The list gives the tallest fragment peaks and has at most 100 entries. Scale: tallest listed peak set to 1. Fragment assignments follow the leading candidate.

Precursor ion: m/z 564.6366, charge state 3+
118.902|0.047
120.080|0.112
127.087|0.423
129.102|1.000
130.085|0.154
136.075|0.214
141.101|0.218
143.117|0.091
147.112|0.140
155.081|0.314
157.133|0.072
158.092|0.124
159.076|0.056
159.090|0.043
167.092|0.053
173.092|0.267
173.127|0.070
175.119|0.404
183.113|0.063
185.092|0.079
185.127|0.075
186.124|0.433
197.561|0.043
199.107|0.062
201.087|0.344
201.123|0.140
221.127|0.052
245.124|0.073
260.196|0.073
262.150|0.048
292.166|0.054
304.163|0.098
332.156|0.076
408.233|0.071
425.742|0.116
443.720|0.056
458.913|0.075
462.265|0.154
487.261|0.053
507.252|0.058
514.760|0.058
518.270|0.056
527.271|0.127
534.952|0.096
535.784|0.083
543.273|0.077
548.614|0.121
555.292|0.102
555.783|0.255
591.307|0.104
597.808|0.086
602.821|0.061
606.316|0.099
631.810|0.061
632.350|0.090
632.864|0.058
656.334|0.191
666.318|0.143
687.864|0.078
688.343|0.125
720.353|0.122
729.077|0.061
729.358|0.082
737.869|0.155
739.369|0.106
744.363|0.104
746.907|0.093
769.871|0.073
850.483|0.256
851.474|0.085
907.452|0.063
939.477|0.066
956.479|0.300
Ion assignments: y1-H2O at 129.10, b2 at 201.09, a2 at 173.09, y7 at 850.48, y1-NH3 at 130.09, y1 at 147.11, y7^2 at 425.74, y11^2 at 632.35, y12-H2O^2 at 687.86, y2 at 260.20, b9 at 939.48, b11^2 at 631.81
Call: AEVEGKDLPEH[Carbamidomethyl]AVLK, probability 40%; alternatively AEVEGKDLPE[Carbamidomethyl]HAVLK, probability 30%
Too few site-determining ions to place the modification firmly.
Observed mass: 1690.888 Da

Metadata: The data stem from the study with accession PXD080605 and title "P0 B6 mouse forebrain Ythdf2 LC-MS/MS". The sample was obtained from Mus musculus. Conditions of this sample: strain: C57BL/6; material: forebrain; time: postnatal day 0; genotype: Mettl14 conditional knockout (Nestin-Cre); treatment: Ythdf2 antibody pull-down; extract: co-immunoprecipitation, in-gel digest. The proteins were cleaved with trypsin. Which instrument and fragmentation? Q Exactive Plus and HCD.